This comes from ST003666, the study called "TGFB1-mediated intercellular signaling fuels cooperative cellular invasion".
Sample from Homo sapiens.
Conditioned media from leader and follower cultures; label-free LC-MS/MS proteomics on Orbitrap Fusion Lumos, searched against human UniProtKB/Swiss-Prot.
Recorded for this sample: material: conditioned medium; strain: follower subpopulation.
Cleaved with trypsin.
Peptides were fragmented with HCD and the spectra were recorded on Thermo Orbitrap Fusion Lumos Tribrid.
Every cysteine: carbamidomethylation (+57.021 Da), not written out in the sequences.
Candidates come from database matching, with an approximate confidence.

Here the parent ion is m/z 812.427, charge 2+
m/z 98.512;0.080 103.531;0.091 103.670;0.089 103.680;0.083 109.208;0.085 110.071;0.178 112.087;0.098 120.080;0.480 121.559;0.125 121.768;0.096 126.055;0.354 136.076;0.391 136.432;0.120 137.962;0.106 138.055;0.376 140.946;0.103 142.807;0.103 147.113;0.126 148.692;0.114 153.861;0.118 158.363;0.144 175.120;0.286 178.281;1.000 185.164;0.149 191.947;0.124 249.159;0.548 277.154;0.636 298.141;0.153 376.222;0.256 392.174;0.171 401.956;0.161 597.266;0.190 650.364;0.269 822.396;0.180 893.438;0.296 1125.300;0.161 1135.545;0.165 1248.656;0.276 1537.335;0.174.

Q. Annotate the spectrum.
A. y1 +R (175.120), y5 (650.364), y7 +GD (822.396), y8 +A (893.438), y10 +NQ (1135.545), y11 +I (1248.656), b2 +IY (277.154), b3 +V (376.222), a2 (249.159), imm R-NH3 (112.087), imm F (120.080), imm Y (136.076)

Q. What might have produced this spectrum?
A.
1) IYVINQAGDTIFNR | confident